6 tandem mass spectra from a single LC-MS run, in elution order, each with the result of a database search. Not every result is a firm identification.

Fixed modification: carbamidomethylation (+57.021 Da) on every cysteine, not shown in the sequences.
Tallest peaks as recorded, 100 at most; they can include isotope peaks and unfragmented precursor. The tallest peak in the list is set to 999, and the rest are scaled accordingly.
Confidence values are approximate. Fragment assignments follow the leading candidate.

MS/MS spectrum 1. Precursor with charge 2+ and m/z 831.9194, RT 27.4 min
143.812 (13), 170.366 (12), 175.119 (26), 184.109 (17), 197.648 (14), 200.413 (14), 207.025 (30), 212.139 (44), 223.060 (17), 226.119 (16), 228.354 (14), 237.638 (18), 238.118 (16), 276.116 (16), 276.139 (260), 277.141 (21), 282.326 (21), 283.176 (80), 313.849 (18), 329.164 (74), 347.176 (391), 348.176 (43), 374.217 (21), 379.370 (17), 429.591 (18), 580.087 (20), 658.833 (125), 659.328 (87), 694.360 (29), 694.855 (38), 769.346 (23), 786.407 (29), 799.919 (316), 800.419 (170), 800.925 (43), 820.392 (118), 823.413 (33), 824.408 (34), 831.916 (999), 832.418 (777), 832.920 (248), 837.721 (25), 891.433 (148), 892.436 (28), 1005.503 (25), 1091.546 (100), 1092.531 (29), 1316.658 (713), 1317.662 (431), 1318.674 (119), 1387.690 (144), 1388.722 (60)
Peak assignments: y1 +R = 175.119 | y3 +QA = 374.217 | y8 = 820.392 | y9 +A = 891.433 | y11 +SL = 1091.546 | y13 +PQ = 1316.658 | y13++ = 658.833 | y14 +A = 1387.690 | b2 +M[Oxidation]K = 276.139 | b3 +A = 347.176 | b2-CH4SO = 212.139 | b3-CH4SO = 283.176 | b3-H2O = 329.164 | p-CH4SO++ = 799.919 | p++ = 831.916 | internal-PQ = 226.119 | b2 isotope = 277.141 | b3 isotope = 348.176 | p-CH4SO++ isotope = 800.419 | p-CH4SO++ 2nd isotope = 800.925 | p++ isotope = 832.418 | p++ 2nd isotope = 832.920 | y9 isotope = 892.436 | y13 isotope = 1317.662 | y13 2nd isotope = 1318.674
Sequence: M[Oxidation]KAPQSLASSNSAQAR [90%]
Elemental formula: C66H115N23O25S

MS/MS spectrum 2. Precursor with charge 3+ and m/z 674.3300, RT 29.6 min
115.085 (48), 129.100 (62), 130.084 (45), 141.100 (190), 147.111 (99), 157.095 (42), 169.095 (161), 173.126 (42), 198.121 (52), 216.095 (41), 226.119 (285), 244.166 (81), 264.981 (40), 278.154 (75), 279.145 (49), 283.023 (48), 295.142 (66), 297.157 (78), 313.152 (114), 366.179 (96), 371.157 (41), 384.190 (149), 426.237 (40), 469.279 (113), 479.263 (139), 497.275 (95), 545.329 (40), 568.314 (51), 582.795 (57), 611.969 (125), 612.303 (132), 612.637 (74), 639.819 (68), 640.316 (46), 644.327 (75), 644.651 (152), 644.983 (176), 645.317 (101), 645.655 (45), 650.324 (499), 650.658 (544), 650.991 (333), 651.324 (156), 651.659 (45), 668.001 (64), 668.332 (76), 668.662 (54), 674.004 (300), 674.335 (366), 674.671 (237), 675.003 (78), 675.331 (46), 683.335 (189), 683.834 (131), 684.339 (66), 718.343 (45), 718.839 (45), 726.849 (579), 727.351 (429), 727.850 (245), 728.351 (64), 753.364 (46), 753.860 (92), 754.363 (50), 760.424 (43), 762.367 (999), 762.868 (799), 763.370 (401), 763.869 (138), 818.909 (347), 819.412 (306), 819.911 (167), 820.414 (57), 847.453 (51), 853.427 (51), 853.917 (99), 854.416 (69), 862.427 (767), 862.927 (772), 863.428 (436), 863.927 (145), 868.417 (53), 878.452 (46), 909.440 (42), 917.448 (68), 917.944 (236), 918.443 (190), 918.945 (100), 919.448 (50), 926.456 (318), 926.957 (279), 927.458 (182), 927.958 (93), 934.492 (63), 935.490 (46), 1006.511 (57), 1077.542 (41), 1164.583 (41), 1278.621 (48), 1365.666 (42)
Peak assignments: b2 +AP = 169.095 | b3 +Q = 297.157 | b4 +S = 384.190 | b5 +L = 497.275 | b6 +A = 568.314 | y13-H2O++ = 718.343 | y14-H2O++ = 753.860 | y16-H2O++ = 853.917 | y17-H2O++ = 917.944 | b3-H2O = 279.145 | b4-H2O = 366.179 | b5-H2O = 479.263 | b17-NH3++ = 862.427 | a2 = 141.100 | a5 = 469.279 | p+++ = 674.335 | internal-PQS-H2O = 295.142 | internal-PQS = 313.152 | internal-PQSL = 426.237 | p+++ isotope = 674.671 | p+++ 2nd isotope = 675.003 | p+++ 3rd isotope = 675.331 | y13-H2O++ isotope = 718.839 | y14-H2O++ isotope = 754.363 | y16-H2O++ isotope = 854.416 | b17-NH3++ isotope = 862.927 | b17-NH3++ 2nd isotope = 863.428 | b17-NH3++ 3rd isotope = 863.927 | y17-H2O++ isotope = 918.443 | y17-H2O++ 2nd isotope = 918.945 | y17-H2O++ 3rd isotope = 919.448
Sequence: APQSLASSNSAQARENKDF [90%]
Elemental formula: C83H133N27O32

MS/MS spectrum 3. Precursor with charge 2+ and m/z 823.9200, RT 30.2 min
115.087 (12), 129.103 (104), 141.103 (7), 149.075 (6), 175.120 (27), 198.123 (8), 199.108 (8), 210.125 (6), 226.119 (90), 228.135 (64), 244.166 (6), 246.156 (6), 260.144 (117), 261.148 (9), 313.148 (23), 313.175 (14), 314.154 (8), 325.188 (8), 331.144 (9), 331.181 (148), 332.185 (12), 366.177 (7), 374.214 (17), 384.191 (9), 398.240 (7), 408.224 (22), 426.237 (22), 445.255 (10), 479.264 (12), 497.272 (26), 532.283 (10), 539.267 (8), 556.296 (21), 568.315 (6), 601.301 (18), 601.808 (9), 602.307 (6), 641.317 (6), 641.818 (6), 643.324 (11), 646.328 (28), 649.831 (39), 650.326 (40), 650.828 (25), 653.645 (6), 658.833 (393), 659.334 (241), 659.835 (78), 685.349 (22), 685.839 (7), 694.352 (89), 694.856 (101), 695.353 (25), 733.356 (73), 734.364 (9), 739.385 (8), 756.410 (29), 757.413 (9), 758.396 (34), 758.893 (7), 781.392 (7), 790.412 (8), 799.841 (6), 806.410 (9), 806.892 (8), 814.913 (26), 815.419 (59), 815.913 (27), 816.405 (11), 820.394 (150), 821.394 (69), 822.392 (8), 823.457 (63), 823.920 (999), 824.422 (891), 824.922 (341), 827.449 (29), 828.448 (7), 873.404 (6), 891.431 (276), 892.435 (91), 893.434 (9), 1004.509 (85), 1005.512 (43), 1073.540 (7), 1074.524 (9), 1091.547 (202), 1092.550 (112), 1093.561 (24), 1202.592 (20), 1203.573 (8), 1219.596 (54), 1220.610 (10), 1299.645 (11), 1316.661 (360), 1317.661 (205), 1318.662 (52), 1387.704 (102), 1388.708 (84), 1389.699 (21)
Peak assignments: y1 +R = 175.120 | y2 +A = 246.156 | y3 +Q = 374.214 | y4 +A = 445.255 | y5 +S = 532.283 | y6 +N = 646.328 | y7 +S = 733.356 | y8 +S = 820.394 | y9 +A = 891.431 | y10 +L = 1004.509 | y11 +S = 1091.547 | y12 +Q = 1219.596 | y13 +P = 1316.661 | y13++ = 658.833 | y14 +A = 1387.704 | y14++ = 694.352 | y15++ +K = 758.396 | b2 +MK = 260.144 | b3 +A = 331.181 | b5 +PQ = 556.296 | b6 +S = 643.324 | b7 +L = 756.410 | b8 +A = 827.449 | b12 = 1202.592 | y11-H2O = 1073.540 | y11-NH3 = 1074.524 | y12-H2O++ = 601.301 | y13-NH3 = 1299.645 | y13-H2O++ = 649.831 | y13-NH3++ = 650.326 | y14-H2O++ = 685.349 | y14-NH3++ = 685.839 | b3-H2O = 313.175 | b5-NH3 = 539.267 | b7-NH3 = 739.385 | p-H2O++ = 814.913 | p++ = 823.920 | internal-PQ-CO = 198.123 | internal-PQ = 226.119 | internal-APQS = 384.191 | internal-PQSL = 426.237 | internal-PQSLA = 497.272 | b2 isotope = 261.148 | b3 isotope = 332.185 | y12-H2O++ isotope = 601.808 | y12-H2O++ 2nd isotope = 602.307 | y13-NH3++ isotope = 650.828 | y13++ isotope = 659.334 | y13++ 2nd isotope = 659.835 | y14++ isotope = 694.856 | y14++ 2nd isotope = 695.353 | y7 isotope = 734.364 | b7 isotope = 757.413 | y15++ isotope = 758.893 | y8 isotope = 821.394 | y8 2nd isotope = 822.392 | p++ isotope = 824.422 | p++ 2nd isotope = 824.922 | b8 isotope = 828.448 | y9 isotope = 892.435 | y9 2nd isotope = 893.434 | y10 isotope = 1005.512 | y11 isotope = 1092.550 | y11 2nd isotope = 1093.561 | y13 isotope = 1317.661 | y13 2nd isotope = 1318.662 | y14 isotope = 1388.708
Sequence: MKAPQSLASSNSAQAR [99%]
Elemental formula: C66H115N23O24S

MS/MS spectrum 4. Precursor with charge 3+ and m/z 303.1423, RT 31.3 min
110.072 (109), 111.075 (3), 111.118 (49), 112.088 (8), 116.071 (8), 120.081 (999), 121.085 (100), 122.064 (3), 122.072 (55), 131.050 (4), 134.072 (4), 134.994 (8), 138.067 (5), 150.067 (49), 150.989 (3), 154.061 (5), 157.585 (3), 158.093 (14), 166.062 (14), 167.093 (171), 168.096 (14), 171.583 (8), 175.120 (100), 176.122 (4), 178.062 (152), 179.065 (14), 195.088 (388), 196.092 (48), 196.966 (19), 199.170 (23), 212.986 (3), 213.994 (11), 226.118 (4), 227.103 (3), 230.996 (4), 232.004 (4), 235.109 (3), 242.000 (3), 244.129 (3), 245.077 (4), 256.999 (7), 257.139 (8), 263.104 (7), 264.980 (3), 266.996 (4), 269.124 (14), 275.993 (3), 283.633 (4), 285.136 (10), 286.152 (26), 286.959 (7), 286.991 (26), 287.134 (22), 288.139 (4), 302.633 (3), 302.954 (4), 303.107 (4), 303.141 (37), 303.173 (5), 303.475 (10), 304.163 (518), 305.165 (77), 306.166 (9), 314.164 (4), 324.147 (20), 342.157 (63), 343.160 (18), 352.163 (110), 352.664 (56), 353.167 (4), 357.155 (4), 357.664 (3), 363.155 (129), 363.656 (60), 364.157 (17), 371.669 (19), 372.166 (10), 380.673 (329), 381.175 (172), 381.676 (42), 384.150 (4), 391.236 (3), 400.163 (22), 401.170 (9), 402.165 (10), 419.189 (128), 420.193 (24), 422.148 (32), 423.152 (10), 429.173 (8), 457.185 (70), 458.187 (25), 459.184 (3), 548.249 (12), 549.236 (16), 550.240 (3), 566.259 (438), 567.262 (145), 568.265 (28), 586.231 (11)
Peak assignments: y1 +R = 175.120 | y3 +DE = 419.189 | y4 +F = 566.259 | y4++ = 283.633 | y5++ +H = 352.163 | y5+++ = 235.109 | y6++ +G = 380.673 | b3 +FGH = 342.157 | b3++ = 171.583 | y1-NH3 = 158.093 | y2-H2O = 286.152 | y2-NH3 = 287.134 | y3-NH3 = 402.165 | y4-H2O = 548.249 | y4-NH3 = 549.236 | y6-H2O++ = 371.669 | b3-H2O = 324.147 | a3 = 314.164 | p+++ = 303.141 | internal-GH-CO = 167.093 | internal-GH = 195.088 | internal-DE = 245.077 | internal-HF-CO = 257.139 | internal-FD = 263.104 | internal-HF = 285.136 | internal-HFD = 400.163 | internal-GHFD = 457.185 | H immonium = 110.072 | R-NH3 immonium = 112.088 | F immonium = 120.081 | H immonium isotope = 111.075 | F immonium isotope = 121.085 | internal-GH-CO isotope = 168.096 | y1 isotope = 176.122 | internal-GH isotope = 196.092 | y2-NH3 isotope = 288.139 | p+++ isotope = 303.475 | b3 isotope = 343.160 | y5++ isotope = 352.664 | y5++ 2nd isotope = 353.167 | y6++ isotope = 381.175 | y6++ 2nd isotope = 381.676 | internal-HFD isotope = 401.170 | y3 isotope = 420.193 | internal-GHFD isotope = 458.187 | y4-NH3 isotope = 550.240 | y4 isotope = 567.262 | y4 2nd isotope = 568.265
Sequence: FGHFDER [99%]
Elemental formula: C41H54N12O12

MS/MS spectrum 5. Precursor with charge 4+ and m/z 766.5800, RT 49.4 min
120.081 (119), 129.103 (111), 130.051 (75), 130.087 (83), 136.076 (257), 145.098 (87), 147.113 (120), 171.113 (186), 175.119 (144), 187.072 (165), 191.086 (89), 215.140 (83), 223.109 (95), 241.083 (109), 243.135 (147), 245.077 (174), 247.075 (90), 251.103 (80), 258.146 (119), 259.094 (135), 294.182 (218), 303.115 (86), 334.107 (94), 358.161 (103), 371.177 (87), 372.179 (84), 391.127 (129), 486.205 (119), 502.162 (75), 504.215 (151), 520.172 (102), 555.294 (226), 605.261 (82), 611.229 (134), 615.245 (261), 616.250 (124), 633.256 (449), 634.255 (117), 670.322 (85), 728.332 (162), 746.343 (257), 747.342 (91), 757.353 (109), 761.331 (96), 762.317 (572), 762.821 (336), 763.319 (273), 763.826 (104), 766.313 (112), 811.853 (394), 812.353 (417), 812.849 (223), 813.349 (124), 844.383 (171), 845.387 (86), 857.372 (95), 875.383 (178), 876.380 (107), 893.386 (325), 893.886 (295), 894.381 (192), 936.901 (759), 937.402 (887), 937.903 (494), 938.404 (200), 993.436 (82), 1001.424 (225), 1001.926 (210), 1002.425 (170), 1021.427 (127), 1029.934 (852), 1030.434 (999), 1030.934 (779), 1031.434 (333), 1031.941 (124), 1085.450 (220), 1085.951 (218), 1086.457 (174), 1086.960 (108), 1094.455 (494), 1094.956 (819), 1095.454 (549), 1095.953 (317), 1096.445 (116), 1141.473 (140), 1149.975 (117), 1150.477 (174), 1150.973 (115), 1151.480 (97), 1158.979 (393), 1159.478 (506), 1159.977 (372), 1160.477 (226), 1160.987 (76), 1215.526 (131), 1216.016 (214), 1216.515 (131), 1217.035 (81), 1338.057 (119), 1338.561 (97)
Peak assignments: b2 +IG = 171.113 | b3 +S = 258.146 | b5 +MD = 504.215 | b6 +E = 633.256 | b7 +L = 746.343 | b8 +E = 875.383 | y16-NH3++ = 993.436 | b4-H2O = 371.177 | b5-H2O = 486.205 | b6-H2O = 615.245 | b7-H2O = 728.332 | b8-H2O = 857.372 | a6 = 605.261 | p-NH3++++ = 762.317 | internal-SMD = 334.107 | internal-DEL = 358.161 | internal-ELE = 372.179 | internal-GSMD = 391.127 | F immonium = 120.081 | Y immonium = 136.076 | b6-H2O isotope = 616.250 | b6 isotope = 634.255 | b7 isotope = 747.342 | b8 isotope = 876.380
Sequence: IGSMDELEEGESYVCSSDN[Deamidated]FFKKVEY [60%]; IGSMDELEEGESYVCSSDNFFKKVEY with an M+1 precursor [25%]

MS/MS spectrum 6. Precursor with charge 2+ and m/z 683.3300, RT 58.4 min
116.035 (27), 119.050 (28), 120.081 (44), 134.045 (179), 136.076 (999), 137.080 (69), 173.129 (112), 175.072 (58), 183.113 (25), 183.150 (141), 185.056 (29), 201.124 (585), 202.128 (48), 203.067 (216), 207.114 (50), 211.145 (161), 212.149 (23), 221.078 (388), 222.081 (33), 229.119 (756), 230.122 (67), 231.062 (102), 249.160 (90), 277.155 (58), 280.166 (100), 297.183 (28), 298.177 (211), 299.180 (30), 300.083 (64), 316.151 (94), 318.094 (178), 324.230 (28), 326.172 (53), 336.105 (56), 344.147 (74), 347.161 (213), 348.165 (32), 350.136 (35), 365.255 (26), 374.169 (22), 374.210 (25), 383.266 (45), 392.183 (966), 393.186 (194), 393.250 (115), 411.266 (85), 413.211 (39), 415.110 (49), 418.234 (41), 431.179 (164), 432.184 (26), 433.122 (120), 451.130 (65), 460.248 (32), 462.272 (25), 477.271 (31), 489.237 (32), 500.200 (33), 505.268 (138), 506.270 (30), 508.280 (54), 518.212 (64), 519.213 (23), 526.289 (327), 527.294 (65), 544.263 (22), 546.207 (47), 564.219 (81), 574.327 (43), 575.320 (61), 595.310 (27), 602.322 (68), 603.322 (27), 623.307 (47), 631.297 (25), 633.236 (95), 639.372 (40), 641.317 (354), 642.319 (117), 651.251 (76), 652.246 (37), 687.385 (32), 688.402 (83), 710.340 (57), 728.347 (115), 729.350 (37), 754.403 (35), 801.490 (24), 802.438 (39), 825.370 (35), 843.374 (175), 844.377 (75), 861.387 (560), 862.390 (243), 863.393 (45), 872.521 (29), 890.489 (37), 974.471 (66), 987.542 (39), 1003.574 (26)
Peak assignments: y1 +D = 134.045 | y2 +S = 221.078 | y3 +D = 336.105 | y4 +D = 451.130 | y5 +L = 564.219 | y6 +S = 651.251 | y8 +PL = 861.387 | y9 +L = 974.471 | b2 +DL = 229.119 | b3 +Y = 392.183 | b4 +L = 505.268 | b5 +P = 602.322 | b7 +LS = 802.438 | y1-H2O = 116.035 | y2-H2O = 203.067 | y3-H2O = 318.094 | y4-H2O = 433.122 | y5-H2O = 546.207 | y6-H2O = 633.236 | y8-H2O = 843.374 | b3-H2O = 374.169 | a2 = 201.124 | a4 = 477.271 | a5 = 574.327 | internal-LP-CO = 183.150 | internal-LP = 211.145 | internal-DD = 231.062 | internal-LY-CO = 249.160 | internal-LY = 277.155 | internal-PLS-H2O = 280.166 | internal-PLS = 298.177 | internal-SLD = 316.151 | internal-LPL = 324.230 | internal-LDD = 344.147 | internal-YLP = 374.210 | internal-SLDD = 431.179 | internal-PLSLD = 526.289 | internal-PLSLDD = 641.317 | Y immonium = 136.076 | Y immonium isotope = 137.080 | a2 isotope = 202.128 | internal-LP isotope = 212.149 | y2 isotope = 222.081 | b2 isotope = 230.122 | internal-PLS isotope = 299.180 | b3 isotope = 393.186 | internal-SLDD isotope = 432.184 | b4 isotope = 506.270 | internal-PLSLD isotope = 527.294 | b5 isotope = 603.322 | internal-PLSLDD isotope = 642.319 | y8-H2O isotope = 844.377 | y8 isotope = 862.390 | y8 2nd isotope = 863.393
Sequence: DLYLPLSLDDSD [99%]
Elemental formula: C60H92N12O24

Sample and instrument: The sample is from Homo sapiens. Ions fragmented via HCD.